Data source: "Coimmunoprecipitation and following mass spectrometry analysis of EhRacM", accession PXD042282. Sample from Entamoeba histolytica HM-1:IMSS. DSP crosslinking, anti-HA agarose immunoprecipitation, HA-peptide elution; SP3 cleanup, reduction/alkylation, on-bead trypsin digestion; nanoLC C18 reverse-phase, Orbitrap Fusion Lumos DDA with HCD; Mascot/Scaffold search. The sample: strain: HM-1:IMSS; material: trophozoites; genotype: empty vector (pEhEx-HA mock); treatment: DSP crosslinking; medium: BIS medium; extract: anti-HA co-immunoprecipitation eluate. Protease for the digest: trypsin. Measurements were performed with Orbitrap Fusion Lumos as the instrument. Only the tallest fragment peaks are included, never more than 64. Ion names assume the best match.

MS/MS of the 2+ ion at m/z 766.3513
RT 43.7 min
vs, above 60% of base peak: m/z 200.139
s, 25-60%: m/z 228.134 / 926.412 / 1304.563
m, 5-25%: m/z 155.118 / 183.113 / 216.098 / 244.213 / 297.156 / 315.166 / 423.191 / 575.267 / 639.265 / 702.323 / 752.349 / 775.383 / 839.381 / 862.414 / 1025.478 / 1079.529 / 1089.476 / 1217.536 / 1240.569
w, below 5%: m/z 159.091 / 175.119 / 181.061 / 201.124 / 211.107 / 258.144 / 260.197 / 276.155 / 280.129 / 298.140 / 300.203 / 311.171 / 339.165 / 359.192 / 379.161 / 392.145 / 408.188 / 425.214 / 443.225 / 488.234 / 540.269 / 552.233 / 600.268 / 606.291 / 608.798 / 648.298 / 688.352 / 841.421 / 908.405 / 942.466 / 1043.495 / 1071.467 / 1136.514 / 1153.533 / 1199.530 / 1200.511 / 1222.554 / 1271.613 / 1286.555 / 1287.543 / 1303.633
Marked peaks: a2 200.139, b2 228.134, y11 1304.563, y8 926.412, y9 1089.476, y11-CH4SO 1240.569, y5 639.265, internal SQ 216.098, y9-CH4SO 1025.478, y8-CH4SO 862.414, internal IS-H2O 183.113, y7 839.381, y5-CH4SO 575.267, y6 752.349, y3 423.191, b3-H2O 297.156, b3 315.166, y10 1217.536, y7-CH4SO 775.383, y10-NH3 1200.511, y10-CH4SO 1153.533, b2-NH3 211.107, internal SQY 379.161, y4 552.233, y3-CH4SO 359.192, b4-H2O 425.214, y11-NH3 1287.543, y11-H2O 1286.555, y2-H2O 258.144, y2 276.155, y4-CH4SO 488.234, b4 443.225, b5 606.291, y6-CH4SO 688.352, internal IS 201.124, y9-H2O 1071.467, y10-H2O++ 600.268, b3-NH3 298.140, y10-H2O 1199.530, y8-H2O 908.405
Putative IDs:
- NISQYSSLSEM[Oxidation]EK [99%]
Molecular formula: C63H102N16O26S
Explained intensity: 84%
Bond coverage: 10 of 12
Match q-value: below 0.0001
From protein: Uncharacterized protein (EHI_023330, C4LUP4)
Measured neutral mass: 1530.688 Da